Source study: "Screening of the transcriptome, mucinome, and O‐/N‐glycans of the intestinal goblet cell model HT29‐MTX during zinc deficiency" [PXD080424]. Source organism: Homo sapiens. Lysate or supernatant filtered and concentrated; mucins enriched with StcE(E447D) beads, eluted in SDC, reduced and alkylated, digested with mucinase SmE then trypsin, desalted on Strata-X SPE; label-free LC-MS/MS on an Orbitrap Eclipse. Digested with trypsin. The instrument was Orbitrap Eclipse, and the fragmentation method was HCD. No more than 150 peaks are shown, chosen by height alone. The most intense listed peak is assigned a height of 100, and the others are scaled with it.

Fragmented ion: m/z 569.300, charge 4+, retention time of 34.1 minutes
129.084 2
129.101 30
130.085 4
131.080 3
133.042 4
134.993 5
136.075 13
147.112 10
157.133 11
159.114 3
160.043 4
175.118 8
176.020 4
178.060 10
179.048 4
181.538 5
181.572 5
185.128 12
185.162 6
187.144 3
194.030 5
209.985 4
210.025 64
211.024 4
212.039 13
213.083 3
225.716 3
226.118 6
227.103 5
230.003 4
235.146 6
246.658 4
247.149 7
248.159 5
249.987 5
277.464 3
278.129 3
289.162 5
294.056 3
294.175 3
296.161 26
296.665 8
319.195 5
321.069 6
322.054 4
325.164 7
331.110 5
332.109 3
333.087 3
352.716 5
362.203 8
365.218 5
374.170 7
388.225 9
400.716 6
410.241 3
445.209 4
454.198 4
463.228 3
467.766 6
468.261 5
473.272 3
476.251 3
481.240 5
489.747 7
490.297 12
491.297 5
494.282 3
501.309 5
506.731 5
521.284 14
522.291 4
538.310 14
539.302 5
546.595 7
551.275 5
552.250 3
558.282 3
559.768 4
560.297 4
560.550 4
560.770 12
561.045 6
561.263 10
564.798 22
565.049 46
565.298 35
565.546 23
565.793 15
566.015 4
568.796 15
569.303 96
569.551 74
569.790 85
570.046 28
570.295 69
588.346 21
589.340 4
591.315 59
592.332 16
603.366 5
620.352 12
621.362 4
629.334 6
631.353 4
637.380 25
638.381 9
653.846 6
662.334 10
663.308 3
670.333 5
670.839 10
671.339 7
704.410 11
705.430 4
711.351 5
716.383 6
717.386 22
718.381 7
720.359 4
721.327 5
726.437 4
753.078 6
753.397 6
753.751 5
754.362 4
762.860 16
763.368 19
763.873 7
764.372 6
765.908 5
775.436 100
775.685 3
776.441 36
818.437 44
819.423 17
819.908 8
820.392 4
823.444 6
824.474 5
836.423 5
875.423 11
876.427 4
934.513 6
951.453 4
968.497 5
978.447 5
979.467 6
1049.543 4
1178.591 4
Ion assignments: 147.112 = y1 +K | 248.159 = y2 +T | 362.203 = y3 +N | 490.297 = y4 +K | 352.716 = y6 2+ +TI | 934.513 = y8 +TE | 467.766 = y8 2+ | 1049.543 = y9 +D | 1178.591 = y10 +E | 653.846 = y11 2+ +K | 711.351 = y12 2+ +D | 762.860 = y13 2+ +C | 546.595 = y14 3+ +I | 538.310 = b5 | 637.380 = b6 +V | 319.195 = b6 2+ | 968.497 = b9 +ICD | 670.839 = b12 2+ +KED | 481.240 = b13 3+ +T | 129.101 = y1-H2O | 130.085 = y1-NH3 | 473.272 = y4-NH3 | 754.362 = y13-NH3 2+ | 325.164 = b3-NH3 | 521.284 = b5-NH3 | 620.352 = b6-NH3 | 951.453 = b9-NH3 | 662.334 = b12-NH3 2+ | 564.798 = precursor-H2O 4+ | 565.049 = precursor-NH3 4+ | 491.297 = y4 M+1 | 522.291 = b5-NH3 M+1 | 565.298 = precursor-NH3 4+ M+1 | 565.546 = precursor-NH3 4+ M+2 | 565.793 = precursor-NH3 4+ M+3 | 638.381 = b6 M+1 | 671.339 = b12 2+ M+1 | 763.368 = y13 2+ M+1 | 763.873 = y13 2+ M+2 | 764.372 = y13 2+ M+3
Candidate: QGRPVVICDKEDTETIKNTK (near certain, 99%)
Share of listed intensity explained: 26% | Bond coverage: 14 of 19 | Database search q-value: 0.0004 | From protein: Glutamine--fructose-6-phosphate aminotransferase [isomerizing] 1 (GFPT1, Q06210) | Protein positions: 631-650 | Taxon: Homo sapiens